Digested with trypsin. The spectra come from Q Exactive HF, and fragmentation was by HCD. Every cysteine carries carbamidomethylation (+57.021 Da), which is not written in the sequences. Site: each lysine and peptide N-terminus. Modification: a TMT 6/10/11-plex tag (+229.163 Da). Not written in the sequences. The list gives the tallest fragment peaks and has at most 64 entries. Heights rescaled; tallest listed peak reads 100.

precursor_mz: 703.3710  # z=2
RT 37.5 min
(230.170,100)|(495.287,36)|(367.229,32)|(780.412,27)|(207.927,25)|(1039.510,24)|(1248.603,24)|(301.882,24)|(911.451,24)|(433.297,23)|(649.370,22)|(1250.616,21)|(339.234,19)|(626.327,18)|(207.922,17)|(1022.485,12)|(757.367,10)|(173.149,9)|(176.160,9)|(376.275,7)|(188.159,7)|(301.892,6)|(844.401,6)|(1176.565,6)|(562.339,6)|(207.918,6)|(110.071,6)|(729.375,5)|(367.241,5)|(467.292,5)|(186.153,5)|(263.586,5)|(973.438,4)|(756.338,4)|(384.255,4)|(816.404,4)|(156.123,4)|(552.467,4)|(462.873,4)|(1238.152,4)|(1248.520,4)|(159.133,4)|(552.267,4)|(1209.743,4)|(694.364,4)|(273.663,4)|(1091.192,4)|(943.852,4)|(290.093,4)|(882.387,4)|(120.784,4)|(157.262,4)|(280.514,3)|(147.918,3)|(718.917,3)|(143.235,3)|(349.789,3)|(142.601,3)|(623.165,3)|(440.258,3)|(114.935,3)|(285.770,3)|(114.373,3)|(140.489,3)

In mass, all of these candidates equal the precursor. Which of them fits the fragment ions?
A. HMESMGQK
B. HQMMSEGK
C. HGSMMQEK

Option B, HQMMSEGK. Matching b and y ions: 3 for A, 13 for B and 3 for C.

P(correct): 0.99
Annotation: immonium H (110.071), intact tag (230.170), a1 (339.234), b1 (367.229), y1 (376.275), y2 (433.297), a2 (467.292), b2 (495.287), y3 (562.339), b3 (626.327), y4 (649.370), precursor-H2O++ (694.364), a4 (729.375), b4 (757.367), y5 (780.412), a5 (816.404), b5 (844.401), y6 (911.451), b6 (973.438), y7-NH3 (1022.485), y7 (1039.510)